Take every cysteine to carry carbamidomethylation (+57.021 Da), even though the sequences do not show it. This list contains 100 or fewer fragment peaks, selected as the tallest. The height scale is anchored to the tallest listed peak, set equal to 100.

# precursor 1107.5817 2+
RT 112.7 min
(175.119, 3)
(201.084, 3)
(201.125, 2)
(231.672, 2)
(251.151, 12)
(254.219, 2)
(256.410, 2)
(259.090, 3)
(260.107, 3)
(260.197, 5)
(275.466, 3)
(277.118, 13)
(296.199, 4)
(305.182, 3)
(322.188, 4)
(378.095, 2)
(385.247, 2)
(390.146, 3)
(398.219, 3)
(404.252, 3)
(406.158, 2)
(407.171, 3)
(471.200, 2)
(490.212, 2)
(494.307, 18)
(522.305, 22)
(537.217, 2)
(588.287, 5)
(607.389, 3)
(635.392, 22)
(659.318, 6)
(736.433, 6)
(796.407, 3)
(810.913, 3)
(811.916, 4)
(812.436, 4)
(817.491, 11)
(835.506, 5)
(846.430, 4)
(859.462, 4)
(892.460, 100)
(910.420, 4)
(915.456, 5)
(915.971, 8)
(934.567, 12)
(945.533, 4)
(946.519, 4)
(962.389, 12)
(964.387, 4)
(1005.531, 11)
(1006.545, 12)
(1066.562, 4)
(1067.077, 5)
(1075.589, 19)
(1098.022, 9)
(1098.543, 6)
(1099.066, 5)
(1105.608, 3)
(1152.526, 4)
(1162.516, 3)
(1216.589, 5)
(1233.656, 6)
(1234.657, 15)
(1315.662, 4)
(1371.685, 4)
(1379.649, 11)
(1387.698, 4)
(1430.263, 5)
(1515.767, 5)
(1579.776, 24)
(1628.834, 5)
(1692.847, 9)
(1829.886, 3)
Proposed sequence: VTLAHLTVVQELCDM(+15.99)DLLK
ID confidence: very high
Mods: oxidation on M15; Bond coverage: 9 of 18; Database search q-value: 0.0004; Protein: Vitellogenin (NEMVEDRAFT_v1g205229, A7S177); Position in protein: 487-505; Measured neutral mass: 2213.149 Da; Residues the ladder does not order: V1-T2, L3-A4, E11-L17, L18-K19
Peaks accounted for:
y2	260.197
y9	1152.526
y11	1379.649
y13	1579.776
y14	1692.847
y15	1829.886
y15++	915.456
b2	201.125
b4	385.247
b5	522.305
b6	635.392
b7	736.433
b8	835.506
b9	934.567
y10-CH4SO	1216.589
y11-CH4SO	1315.662
y13-CH4SO	1515.767
b3-H2O	296.199
b8-H2O	817.491
a5	494.307
a6	607.389
p-NH3++	1099.066
int LAH	322.188
int DM(+15.99)D	378.095

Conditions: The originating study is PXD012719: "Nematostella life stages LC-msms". The sample is from Nematostella vectensis. The proteins were cleaved with trypsin. The mass spectrometer used was Q Exactive, with HCD as the fragmentation method.